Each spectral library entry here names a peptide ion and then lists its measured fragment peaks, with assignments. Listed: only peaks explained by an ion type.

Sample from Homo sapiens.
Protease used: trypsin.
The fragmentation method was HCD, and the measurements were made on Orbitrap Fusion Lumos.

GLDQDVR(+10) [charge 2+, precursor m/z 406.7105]
{143.118, 999} = a2
{171.113, 158} = b2
{185.128, 356} = y1
{284.197, 875} = y2
{399.224, 141} = y3
{510.256, 100} = y4-17
{527.283, 300} = y4
{642.310, 859} = y5
Certainty: 99%

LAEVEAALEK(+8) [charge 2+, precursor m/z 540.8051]
{137.116, 72} = y1-18
{155.127, 81} = y1
{157.133, 645} = a2
{185.128, 740} = b2
{201.087, 128} = int(AE)
{201.123, 108} = int(EV-28)
{229.119, 71} = int(EV)
{266.159, 80} = y2-18
{284.169, 111} = y2
{300.156, 78} = int(AEV)
{314.171, 286} = b3
{397.255, 179} = y3
{468.294, 166} = y4
{613.320, 56} = b6
{650.360, 81} = y6-18
{668.372, 596} = y6
{767.440, 561} = y7
{878.473, 191} = y8-18
{896.484, 999} = y8
{967.520, 611} = y9
Certainty: 99%

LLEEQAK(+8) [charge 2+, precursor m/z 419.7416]
{137.116, 507} = y1-18
{155.127, 190} = y1
{199.180, 916} = a2
{226.163, 216} = y2
{227.175, 154} = b2
{336.213, 154} = y3-18
{337.196, 200} = y3-17
{483.266, 252} = y4
{594.298, 299} = y5-18
{612.310, 999} = y5
{725.396, 738} = y6
Certainty: 99%

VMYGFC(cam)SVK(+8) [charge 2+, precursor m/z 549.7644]
{120.080, 180} = immonium F
{133.043, 47} = immonium C(cam)
{136.075, 247} = immonium Y
{137.116, 63} = y1-18
{203.121, 661} = a2
{231.116, 153} = b2
{341.227, 66} = y3
{501.257, 72} = y4
{648.331, 72} = y5
{705.350, 418} = y6
{868.414, 999} = y7
{999.454, 234} = y8
Certainty: 99%

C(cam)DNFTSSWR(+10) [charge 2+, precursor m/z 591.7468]
{120.080, 206} = immonium F
{133.043, 349} = a1
{185.127, 261} = y1
{276.065, 341} = b2
{390.108, 264} = b3
{458.240, 199} = y3
{545.272, 592} = y4
{646.320, 999} = y5
{793.388, 529} = y6
{890.411, 163} = y7-17
{907.434, 581} = y7
{1022.459, 261} = y8
Certainty: 99%